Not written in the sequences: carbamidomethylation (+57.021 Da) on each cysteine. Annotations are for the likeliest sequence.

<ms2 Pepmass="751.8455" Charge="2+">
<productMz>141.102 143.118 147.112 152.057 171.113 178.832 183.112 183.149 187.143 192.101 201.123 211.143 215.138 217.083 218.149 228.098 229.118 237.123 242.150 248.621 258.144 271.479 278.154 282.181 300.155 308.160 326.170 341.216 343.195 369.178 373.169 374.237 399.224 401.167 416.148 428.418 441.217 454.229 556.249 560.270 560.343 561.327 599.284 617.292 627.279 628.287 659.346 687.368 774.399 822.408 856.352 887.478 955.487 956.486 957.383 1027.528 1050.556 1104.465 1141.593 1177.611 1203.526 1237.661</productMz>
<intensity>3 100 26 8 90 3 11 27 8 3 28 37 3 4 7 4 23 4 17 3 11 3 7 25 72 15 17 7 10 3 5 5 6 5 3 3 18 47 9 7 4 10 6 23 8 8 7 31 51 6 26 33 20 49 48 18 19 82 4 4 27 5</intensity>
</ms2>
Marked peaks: y1+ at 147.112; y2+ at 278.154; y3+ at 441.217; y4+ at 556.249; y5+ at 627.279; y7+ at 856.352; y9+ at 1104.465; y10+ at 1203.526; b2+ at 171.113; b3+ at 300.155; b4+ at 399.224; a2+ at 143.118; internal EV-CO at 201.123; internal EV at 229.118
Rank 1: GLEVFTNDADYMK
Probability: 99%
Modified residues: none
Formula: C66H99N15O23S
Theoretical neutral mass: 1501.6759 Da
Intensity explained: 44%
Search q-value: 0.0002
Source protein: Glutamate dehydrogenase (gdh-1, Q23621)
Protein positions: 257-269
Precursor neutral mass: 1501.676 Da
Order not shown by the fragments: G1-L2, F5-T6, N7-D8

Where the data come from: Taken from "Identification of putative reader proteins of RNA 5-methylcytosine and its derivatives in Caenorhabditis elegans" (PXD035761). Sampled organism(s): Caenorhabditis elegans. Sample details: material: whole worm lysate, RNA bait pulldown; time: gravid adult; medium: NGM plates with E. coli HB101. The peptides result from digestion with trypsin. MS/MS acquired on Q Exactive. The software merged each recognised isotope cluster into one peak at charge 1.